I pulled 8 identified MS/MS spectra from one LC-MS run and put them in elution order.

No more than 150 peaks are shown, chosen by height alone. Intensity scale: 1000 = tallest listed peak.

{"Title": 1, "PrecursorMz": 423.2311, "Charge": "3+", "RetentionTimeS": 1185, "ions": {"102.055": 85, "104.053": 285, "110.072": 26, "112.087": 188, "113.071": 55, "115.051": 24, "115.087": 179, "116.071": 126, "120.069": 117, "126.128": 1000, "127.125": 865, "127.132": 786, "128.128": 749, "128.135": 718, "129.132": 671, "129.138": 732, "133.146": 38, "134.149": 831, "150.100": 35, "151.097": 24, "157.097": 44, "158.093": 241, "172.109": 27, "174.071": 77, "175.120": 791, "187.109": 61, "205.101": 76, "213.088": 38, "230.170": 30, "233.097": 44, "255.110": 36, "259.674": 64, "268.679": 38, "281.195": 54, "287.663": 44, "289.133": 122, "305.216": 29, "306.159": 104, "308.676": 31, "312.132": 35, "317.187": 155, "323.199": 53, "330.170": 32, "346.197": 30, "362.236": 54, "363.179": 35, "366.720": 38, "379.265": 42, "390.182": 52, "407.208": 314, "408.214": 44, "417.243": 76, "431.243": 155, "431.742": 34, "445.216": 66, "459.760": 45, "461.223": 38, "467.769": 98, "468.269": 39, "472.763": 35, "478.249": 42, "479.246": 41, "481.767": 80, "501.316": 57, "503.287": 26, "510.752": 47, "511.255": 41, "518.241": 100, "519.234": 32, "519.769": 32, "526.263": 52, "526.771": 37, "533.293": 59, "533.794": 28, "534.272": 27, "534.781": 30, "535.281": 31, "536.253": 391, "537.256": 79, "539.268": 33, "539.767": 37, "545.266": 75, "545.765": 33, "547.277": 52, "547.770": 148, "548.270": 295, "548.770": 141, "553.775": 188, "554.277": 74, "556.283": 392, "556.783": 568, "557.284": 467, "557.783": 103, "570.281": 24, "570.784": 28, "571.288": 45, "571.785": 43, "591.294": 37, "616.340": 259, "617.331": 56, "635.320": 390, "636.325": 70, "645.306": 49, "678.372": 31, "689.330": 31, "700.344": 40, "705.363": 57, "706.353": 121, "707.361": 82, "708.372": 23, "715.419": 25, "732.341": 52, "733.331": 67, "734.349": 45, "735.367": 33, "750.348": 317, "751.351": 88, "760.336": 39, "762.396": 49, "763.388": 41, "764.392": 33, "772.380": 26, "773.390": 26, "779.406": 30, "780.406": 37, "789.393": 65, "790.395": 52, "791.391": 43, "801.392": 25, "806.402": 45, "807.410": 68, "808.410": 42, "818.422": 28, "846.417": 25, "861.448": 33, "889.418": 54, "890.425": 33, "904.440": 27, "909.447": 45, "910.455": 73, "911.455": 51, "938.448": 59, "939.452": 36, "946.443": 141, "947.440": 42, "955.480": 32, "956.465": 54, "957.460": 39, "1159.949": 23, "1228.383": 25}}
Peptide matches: {"[+304.2071]-GRDVETMR": "99%"}
Mods: a TMTpro tag on the N-terminus
Theoretical neutral mass: 1266.6675 Da
Organism: Mus musculus
Annotated peaks: 102.055 [immonium E] | 104.053 [immonium M] | 112.087 [immonium R-17] | 126.128 [reporter] | 127.125 [reporter] | 127.132 [reporter] | 128.128 [reporter] | 128.135 [reporter] | 129.132 [reporter] | 129.138 [reporter] | 133.146 [reporter] | 134.149 [reporter] | 158.093 [y1-17] | 175.120 [y1] | 205.101 [int TM-28] | 233.097 [int TM] | 259.674 [b2^2] | 289.133 [y2-17] | 305.216 [cleaved tag] | 306.159 [y2] | 308.676 [b3-17^2] | 317.187 [b3^2] | 330.170 [int VET] | 362.236 [b1] | 366.720 [b4^2] | 390.182 [y3-17] | 407.208 [y3] | 408.214 [y3 iso1] | 431.243 [b5^2] | 431.742 [b5^2 iso1] | 445.216 [y7-17^2] | 472.763 [b6-18^2] | 481.767 [b6^2] | 501.316 [b2-17] | 518.241 [y4-18] | 536.253 [y4] | 537.256 [y4 iso1] | 616.340 [b3-17] | 635.320 [y5] | 636.325 [y5 iso1] | 732.341 [y6-18] | 750.348 [y6] | 751.351 [y6 iso1] | 889.418 [y7-17] | 890.425 [y7-17 iso1]

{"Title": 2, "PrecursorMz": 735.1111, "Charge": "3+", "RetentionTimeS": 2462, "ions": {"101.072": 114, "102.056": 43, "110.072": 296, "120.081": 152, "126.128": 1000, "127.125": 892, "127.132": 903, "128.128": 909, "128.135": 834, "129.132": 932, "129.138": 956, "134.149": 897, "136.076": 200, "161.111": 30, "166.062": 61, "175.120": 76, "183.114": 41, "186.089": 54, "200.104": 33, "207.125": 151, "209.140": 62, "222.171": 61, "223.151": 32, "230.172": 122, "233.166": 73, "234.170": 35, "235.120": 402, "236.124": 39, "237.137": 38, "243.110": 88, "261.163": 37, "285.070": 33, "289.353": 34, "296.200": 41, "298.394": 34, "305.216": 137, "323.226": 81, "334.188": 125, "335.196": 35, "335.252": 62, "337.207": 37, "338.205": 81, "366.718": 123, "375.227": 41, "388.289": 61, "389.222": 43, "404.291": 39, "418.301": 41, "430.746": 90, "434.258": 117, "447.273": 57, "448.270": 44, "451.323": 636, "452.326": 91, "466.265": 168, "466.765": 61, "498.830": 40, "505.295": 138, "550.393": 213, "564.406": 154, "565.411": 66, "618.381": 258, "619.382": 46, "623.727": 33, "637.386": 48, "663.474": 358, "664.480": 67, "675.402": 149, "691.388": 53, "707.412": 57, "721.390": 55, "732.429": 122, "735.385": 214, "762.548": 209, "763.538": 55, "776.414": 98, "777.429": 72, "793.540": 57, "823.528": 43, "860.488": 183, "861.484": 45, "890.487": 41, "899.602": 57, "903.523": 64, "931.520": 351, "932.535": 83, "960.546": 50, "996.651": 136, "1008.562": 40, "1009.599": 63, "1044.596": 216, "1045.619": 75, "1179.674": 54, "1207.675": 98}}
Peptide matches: {"[+304.2071]-EALGGQALYPHVLVK[+304.2071]": "99%"}
Mods: a TMTpro tag on the N-terminus and a TMTpro tag on K15
Theoretical neutral mass: 2202.3022 Da
Organism: Mus musculus
Annotated peaks: 101.072 [immonium Q] | 102.056 [immonium E] | 110.072 [immonium H] | 126.128 [reporter] | 127.125 [reporter] | 127.132 [reporter] | 128.128 [reporter] | 128.135 [reporter] | 129.132 [reporter] | 129.138 [reporter] | 134.149 [reporter] | 136.076 [immonium Y] | 186.089 [int GQ] | 200.104 [int QA] | 207.125 [int PH-28] | 209.140 [int HV-28] | 235.120 [int PH] | 236.124 [int PH iso1] | 237.137 [int HV] | 243.110 [int GGQ] | 305.216 [cleaved tag] | 334.188 [int PHV] | 434.258 [b1] | 447.273 [int PHVL] | 451.323 [y1] | 452.326 [y1 iso1] | 498.830 [y6^2] | 505.295 [b2] | 550.393 [y2] | 618.381 [b3] | 619.382 [b3 iso1] | 663.474 [y3] | 664.480 [y3 iso1] | 675.402 [b4] | 721.390 [b11^2] | 732.429 [b5] | 762.548 [y4] | 860.488 [b6] | 861.484 [b6 iso1] | 899.602 [y5] | 903.523 [a7] | 931.520 [b7] | 996.651 [y6] | 1044.596 [b8] | 1179.674 [a9] | 1207.675 [b9]

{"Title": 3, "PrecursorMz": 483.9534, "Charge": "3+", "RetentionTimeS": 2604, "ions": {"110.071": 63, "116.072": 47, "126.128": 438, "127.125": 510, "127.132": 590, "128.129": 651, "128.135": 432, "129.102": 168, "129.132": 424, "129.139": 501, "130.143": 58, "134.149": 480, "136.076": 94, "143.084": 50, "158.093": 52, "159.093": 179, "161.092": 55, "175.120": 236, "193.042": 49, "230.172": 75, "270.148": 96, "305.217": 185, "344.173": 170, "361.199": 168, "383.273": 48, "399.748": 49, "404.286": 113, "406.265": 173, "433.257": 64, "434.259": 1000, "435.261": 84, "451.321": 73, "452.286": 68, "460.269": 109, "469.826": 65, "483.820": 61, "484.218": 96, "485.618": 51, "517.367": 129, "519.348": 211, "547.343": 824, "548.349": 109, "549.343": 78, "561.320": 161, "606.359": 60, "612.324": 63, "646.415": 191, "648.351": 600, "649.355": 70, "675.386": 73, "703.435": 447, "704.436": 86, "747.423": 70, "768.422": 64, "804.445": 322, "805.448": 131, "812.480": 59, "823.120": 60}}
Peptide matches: {"[+304.2071]-EIVGVSTVWR": "99%"}
Mods: a TMTpro tag on the N-terminus
Theoretical neutral mass: 1448.8312 Da
Organism: Mus musculus
Annotated peaks: 126.128 [reporter] | 127.125 [reporter] | 127.132 [reporter] | 128.129 [reporter] | 128.135 [reporter] | 129.132 [reporter] | 129.139 [reporter] | 130.143 [reporter] | 134.149 [reporter] | 158.093 [y1-17] | 159.093 [immonium W] | 175.120 [y1] | 305.217 [cleaved tag] | 344.173 [y2-17] | 361.199 [y2] | 406.265 [a1] | 434.259 [b1] | 435.261 [b1 iso1] | 460.269 [y3] | 519.348 [a2] | 547.343 [b2] | 548.349 [b2 iso1] | 561.320 [y4] | 646.415 [b3] | 648.351 [y5] | 649.355 [y5 iso1] | 703.435 [b4] | 704.436 [b4 iso1] | 747.423 [y6] | 804.445 [y7] | 805.448 [y7 iso1]

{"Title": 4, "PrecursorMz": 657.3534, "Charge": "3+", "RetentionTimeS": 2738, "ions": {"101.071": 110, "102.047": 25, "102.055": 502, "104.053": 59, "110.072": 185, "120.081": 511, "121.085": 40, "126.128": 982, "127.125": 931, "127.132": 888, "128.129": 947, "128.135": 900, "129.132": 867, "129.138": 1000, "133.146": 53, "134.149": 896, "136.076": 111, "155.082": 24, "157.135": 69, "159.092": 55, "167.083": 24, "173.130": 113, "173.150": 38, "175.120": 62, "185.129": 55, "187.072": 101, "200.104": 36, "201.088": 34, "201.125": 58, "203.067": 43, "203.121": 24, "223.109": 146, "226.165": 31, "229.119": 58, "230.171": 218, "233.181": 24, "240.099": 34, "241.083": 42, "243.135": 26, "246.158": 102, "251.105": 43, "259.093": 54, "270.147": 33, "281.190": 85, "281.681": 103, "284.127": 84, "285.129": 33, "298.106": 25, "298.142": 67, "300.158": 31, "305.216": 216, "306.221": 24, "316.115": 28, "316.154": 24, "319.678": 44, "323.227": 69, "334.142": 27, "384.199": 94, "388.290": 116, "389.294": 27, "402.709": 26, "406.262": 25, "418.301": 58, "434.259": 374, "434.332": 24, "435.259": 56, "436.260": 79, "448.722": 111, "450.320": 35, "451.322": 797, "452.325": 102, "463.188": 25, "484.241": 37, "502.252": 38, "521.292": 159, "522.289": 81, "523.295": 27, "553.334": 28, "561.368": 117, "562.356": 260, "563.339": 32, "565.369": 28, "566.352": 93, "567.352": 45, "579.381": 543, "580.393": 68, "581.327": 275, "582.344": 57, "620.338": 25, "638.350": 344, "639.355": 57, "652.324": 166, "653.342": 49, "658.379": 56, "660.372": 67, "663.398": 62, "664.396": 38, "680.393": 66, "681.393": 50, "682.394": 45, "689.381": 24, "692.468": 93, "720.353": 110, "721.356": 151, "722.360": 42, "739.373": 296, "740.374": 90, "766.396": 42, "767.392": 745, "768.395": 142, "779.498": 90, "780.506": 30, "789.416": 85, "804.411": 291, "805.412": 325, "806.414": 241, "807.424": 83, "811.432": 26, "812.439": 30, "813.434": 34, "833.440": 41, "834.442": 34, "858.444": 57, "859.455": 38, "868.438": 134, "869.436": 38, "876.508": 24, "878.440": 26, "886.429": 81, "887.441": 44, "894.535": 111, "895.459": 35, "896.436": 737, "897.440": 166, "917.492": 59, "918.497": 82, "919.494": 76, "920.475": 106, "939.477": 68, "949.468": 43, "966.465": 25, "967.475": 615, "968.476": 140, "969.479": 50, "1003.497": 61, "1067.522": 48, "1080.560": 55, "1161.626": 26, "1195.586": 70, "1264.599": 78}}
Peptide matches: {"[+304.2071]-ESPADLLEMNDK[+304.2071]": "99%"}
Mods: a TMTpro tag on the N-terminus and a TMTpro tag on K12
Theoretical neutral mass: 1969.0323 Da
Organism: Mus musculus
Annotated peaks: 102.055 [immonium E] | 104.053 [immonium M] | 126.128 [reporter] | 127.125 [reporter] | 127.132 [reporter] | 128.129 [reporter] | 128.135 [reporter] | 129.132 [reporter] | 129.138 [reporter] | 133.146 [reporter] | 134.149 [reporter] | 226.165 [y1^2] | 305.216 [cleaved tag] | 306.221 [cleaved tag iso1] | 406.262 [a1] | 434.259 [b1] | 435.259 [b1 iso1] | 451.322 [y1] | 452.325 [y1 iso1] | 521.292 [b2] | 566.352 [y2] | 567.352 [y2 iso1] | 680.393 [y3] | 681.393 [y3 iso1] | 682.394 [y3 iso2] | 689.381 [b4] | 804.411 [b5] | 811.432 [y4] | 917.492 [b6]

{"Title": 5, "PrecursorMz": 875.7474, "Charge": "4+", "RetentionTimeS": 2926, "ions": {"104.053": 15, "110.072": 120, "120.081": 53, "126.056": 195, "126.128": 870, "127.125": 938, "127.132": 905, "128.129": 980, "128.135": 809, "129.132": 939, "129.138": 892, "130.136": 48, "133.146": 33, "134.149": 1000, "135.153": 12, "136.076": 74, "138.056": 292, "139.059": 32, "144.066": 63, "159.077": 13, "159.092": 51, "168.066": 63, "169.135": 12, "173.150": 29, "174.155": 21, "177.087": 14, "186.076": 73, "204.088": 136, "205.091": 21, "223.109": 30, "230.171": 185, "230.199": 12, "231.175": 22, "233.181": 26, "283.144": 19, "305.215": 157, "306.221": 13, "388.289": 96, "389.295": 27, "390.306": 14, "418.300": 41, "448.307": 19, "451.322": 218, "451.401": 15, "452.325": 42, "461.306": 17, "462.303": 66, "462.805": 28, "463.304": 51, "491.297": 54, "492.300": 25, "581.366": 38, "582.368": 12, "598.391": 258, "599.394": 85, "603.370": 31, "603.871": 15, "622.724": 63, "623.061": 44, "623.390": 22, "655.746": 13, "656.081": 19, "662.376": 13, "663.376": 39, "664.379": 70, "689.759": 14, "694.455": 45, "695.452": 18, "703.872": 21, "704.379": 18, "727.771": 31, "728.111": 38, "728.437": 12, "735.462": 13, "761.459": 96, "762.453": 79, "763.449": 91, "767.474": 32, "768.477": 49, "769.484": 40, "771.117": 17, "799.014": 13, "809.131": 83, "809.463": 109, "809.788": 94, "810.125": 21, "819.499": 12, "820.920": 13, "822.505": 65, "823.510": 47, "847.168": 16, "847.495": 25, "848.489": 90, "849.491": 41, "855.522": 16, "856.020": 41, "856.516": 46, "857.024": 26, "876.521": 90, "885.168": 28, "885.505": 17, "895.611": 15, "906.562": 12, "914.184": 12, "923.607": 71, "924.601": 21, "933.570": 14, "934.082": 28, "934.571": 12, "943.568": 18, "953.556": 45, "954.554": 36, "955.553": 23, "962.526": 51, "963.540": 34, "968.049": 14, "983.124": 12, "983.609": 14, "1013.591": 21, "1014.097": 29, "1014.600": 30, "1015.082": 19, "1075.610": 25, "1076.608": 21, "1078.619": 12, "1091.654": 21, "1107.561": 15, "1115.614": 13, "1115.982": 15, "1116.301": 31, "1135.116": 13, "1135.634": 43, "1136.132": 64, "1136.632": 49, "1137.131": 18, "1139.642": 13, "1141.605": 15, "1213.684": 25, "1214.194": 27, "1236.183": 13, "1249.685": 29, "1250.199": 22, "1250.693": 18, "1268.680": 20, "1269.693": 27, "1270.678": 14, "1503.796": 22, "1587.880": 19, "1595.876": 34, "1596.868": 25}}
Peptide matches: {"[+304.2071]-WK[+304.2071]PANLK[+304.2071]DVTDEDLNSYFK[+304.2071]": "99%"}
Mods: a TMTpro tag on the N-terminus, a TMTpro tag on K2, a TMTpro tag on K7 and a TMTpro tag on K19
Theoretical neutral mass: 3498.9505 Da
Organism: Mus musculus
Annotated peaks: 120.081 [immonium F] | 126.128 [reporter] | 127.125 [reporter] | 127.132 [reporter] | 128.129 [reporter] | 128.135 [reporter] | 129.132 [reporter] | 129.138 [reporter] | 130.136 [reporter] | 133.146 [reporter] | 134.149 [reporter] | 135.153 [reporter] | 136.076 [immonium Y] | 159.092 [immonium W] | 283.144 [int PAN] | 305.215 [cleaved tag] | 306.221 [cleaved tag iso1] | 451.322 [y1] | 452.325 [y1 iso1] | 462.303 [b2^2] | 462.805 [b2^2 iso1] | 491.297 [b1] | 492.300 [b1 iso1] | 581.366 [y2-17] | 582.368 [y2-17 iso1] | 598.391 [y2] | 599.394 [y2 iso1] | 603.370 [b5^2] | 603.871 [b5^2 iso1] | 622.724 [b8^3] | 623.061 [b8^3 iso1] | 623.390 [b8^3 iso2] | 655.746 [b9^3] | 656.081 [b9^3 iso1] | 727.771 [b11^3] | 728.111 [b11^3 iso1] | 761.459 [y3] | 809.131 [b13^3] | 809.463 [b13^3 iso1] | 848.489 [y4] | 849.491 [y4 iso1] | 895.611 [a2] | 906.562 [b2-17] | 923.607 [b2] | 933.570 [b8^2] | 962.526 [y5] | 983.124 [b9^2] | 1075.610 [y6] | 1076.608 [y6 iso1]

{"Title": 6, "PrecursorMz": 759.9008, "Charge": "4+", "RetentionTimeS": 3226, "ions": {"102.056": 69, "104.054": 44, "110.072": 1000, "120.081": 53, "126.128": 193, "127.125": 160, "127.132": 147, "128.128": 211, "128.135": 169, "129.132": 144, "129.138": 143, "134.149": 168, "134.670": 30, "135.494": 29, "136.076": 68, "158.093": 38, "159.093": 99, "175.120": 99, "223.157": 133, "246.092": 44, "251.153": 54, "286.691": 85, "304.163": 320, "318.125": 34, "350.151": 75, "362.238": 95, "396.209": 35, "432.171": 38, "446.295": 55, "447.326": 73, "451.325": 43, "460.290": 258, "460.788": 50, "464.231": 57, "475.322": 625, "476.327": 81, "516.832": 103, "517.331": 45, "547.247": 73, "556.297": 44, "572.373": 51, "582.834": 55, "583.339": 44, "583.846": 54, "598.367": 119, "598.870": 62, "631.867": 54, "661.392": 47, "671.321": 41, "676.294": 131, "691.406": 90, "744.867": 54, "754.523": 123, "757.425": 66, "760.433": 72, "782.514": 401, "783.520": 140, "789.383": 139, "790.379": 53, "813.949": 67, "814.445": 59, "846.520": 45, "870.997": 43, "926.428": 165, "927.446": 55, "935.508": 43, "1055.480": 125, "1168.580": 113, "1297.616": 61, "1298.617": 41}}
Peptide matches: {"[+304.2071]-GLPPLHIYWMNIELEHIEQDER": "99%"}
Mods: a TMTpro tag on the N-terminus
Theoretical neutral mass: 3035.5500 Da
Organism: Mus musculus
Annotated peaks: 102.056 [immonium E] | 104.054 [immonium M] | 110.072 [immonium H] | 126.128 [reporter] | 127.125 [reporter] | 127.132 [reporter] | 128.128 [reporter] | 128.135 [reporter] | 129.132 [reporter] | 129.138 [reporter] | 134.149 [reporter] | 136.076 [immonium Y] | 158.093 [y1-17] | 159.093 [immonium W] | 175.120 [y1] | 223.157 [int LH-28] | 246.092 [int MN] | 251.153 [int LH] | 304.163 [y2] | 350.151 [int YW] | 362.238 [b1] | 432.171 [int WMN] | 447.326 [a2] | 460.290 [b6^2] | 460.788 [b6^2 iso1] | 475.322 [b2] | 476.327 [b2 iso1] | 516.832 [b7^2] | 517.331 [b7^2 iso1] | 547.247 [y4] | 572.373 [b3] | 598.367 [b8^2] | 598.870 [b8^2 iso1] | 676.294 [y5] | 691.406 [b9^2] | 754.523 [a5] | 782.514 [b5] | 783.520 [b5 iso1] | 789.383 [y6] | 790.379 [y6 iso1] | 813.949 [b11^2] | 814.445 [b11^2 iso1] | 1055.480 [y8] | 1297.616 [y10] | 1298.617 [y10 iso1]

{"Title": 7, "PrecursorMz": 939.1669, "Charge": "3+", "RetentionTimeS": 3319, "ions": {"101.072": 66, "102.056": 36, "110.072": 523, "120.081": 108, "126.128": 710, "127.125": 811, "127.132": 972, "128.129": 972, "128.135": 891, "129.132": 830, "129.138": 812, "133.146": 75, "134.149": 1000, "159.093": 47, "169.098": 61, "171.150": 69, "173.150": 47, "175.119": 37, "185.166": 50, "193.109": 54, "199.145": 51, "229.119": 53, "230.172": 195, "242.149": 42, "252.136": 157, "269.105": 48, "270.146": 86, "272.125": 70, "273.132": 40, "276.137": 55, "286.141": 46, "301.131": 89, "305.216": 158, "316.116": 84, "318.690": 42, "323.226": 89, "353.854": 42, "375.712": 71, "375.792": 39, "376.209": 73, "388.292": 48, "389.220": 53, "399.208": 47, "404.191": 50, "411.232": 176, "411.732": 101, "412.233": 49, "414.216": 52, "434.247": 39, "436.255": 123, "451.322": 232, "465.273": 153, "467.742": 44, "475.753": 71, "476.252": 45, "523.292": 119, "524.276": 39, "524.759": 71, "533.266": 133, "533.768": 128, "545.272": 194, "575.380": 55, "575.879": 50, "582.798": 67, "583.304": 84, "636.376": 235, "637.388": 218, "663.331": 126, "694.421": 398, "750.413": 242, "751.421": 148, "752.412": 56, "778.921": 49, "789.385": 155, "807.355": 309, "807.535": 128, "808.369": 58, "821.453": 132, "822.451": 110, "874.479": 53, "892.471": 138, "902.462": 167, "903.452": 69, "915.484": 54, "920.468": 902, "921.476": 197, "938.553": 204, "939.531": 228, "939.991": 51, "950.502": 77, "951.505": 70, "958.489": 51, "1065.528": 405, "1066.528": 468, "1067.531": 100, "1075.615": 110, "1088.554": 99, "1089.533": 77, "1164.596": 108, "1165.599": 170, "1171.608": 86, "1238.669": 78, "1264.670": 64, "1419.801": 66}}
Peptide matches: {"[+304.2071]-NEDGSIPATFQIYHMIGWK[+304.2071]": "90%"}
Mods: a TMTpro tag on the N-terminus and a TMTpro tag on K19
Theoretical neutral mass: 2814.4660 Da
Organism: Mus musculus
Annotated peaks: 101.072 [immonium Q] | 102.056 [immonium E] | 110.072 [immonium H] | 120.081 [immonium F] | 126.128 [reporter] | 127.125 [reporter] | 127.132 [reporter] | 128.129 [reporter] | 128.135 [reporter] | 129.132 [reporter] | 129.138 [reporter] | 133.146 [reporter] | 134.149 [reporter] | 159.093 [immonium W] | 252.136 [int PAT-18] | 270.146 [int PAT] | 305.216 [cleaved tag] | 389.220 [int FQI] | 414.216 [int IYH] | 451.322 [y1] | 545.272 [int PATFQ] | 663.331 [b3] | 694.421 [y3] | 789.385 [b5-18] | 892.471 [a6] | 902.462 [b6-18] | 903.452 [b6-17] | 920.468 [b6] | 921.476 [b6 iso1] | 1075.615 [y6] | 1088.554 [b8] | 1171.608 [b9-18] | 1238.669 [y7]

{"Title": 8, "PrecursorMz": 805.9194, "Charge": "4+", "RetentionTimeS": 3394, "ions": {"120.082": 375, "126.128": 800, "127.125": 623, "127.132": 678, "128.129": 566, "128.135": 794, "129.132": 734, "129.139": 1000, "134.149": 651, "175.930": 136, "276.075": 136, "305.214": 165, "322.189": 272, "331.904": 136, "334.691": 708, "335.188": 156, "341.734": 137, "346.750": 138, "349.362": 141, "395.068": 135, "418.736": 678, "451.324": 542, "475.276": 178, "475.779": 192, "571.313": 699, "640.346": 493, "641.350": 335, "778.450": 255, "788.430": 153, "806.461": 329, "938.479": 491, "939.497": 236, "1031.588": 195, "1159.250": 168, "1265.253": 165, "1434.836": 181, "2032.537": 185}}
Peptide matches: {"[+304.2071]-HEPPALMNEMYC[+57.0215]LVVTVQSHEK[+304.2071]": "90%"}
Mods: a TMTpro tag on the N-terminus, carbamidomethylation on C12 and a TMTpro tag on K22
Theoretical neutral mass: 3219.6376 Da
Organism: Mus musculus
Annotated peaks: 126.128 [reporter] | 127.125 [reporter] | 127.132 [reporter] | 128.129 [reporter] | 128.135 [reporter] | 129.132 [reporter] | 129.139 [reporter] | 134.149 [reporter] | 305.214 [cleaved tag] | 334.691 [b3^2] | 418.736 [b5^2] | 451.324 [y1] | 475.276 [b6^2] | 475.779 [b6^2 iso1] | 571.313 [b2] | 1031.588 [y6]

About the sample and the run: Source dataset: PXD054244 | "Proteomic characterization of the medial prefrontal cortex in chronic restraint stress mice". The sample under study is from Mus musculus. Recorded for this sample: material: medial prefrontal cortex. Peptides were produced with trypsin as the protease. Spectra from Orbitrap Fusion Lumos.